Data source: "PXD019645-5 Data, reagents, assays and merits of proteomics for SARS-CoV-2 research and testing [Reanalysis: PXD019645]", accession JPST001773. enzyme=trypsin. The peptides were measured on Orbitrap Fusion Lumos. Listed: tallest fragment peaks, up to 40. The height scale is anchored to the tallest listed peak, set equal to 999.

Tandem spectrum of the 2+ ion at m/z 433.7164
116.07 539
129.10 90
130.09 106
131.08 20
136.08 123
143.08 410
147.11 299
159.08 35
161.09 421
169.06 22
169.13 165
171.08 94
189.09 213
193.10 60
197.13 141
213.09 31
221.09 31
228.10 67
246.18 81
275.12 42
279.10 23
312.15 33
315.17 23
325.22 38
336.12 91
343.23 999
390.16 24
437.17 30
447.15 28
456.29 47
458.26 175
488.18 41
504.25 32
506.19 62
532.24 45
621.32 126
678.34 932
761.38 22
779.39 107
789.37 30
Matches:
1. STGYDPVK - 99%
Mass error: +0.1 ppm | Matched intensity: 78% | Bonds covered: 7 of 7 | Measured neutral mass: 865.418 Da | Order not shown by the fragments: none
Explained peaks: 129.10: y1-H2O | 130.09: y1-NH3 | 131.08: internal TG-CO | 136.08: immonium Y | 147.11: y1 | 159.08: internal TG | 161.09: a2 | 169.13: internal PV-CO | 171.08: b2-H2O | 189.09: b2 | 193.10: internal GY-CO | 197.13: internal PV | 213.09: internal DP | 221.09: internal GY | 228.10: b3-H2O | 246.18: y2 | 279.10: internal YD | 312.15: internal DPV | 325.22: y3-H2O | 336.12: internal GYD | 343.23: y3 | 437.17: internal TGYD | 458.26: y4 | 506.19: b5-H2O | 621.32: y5 | 678.34: y6 | 761.38: y7-H2O | 779.39: y7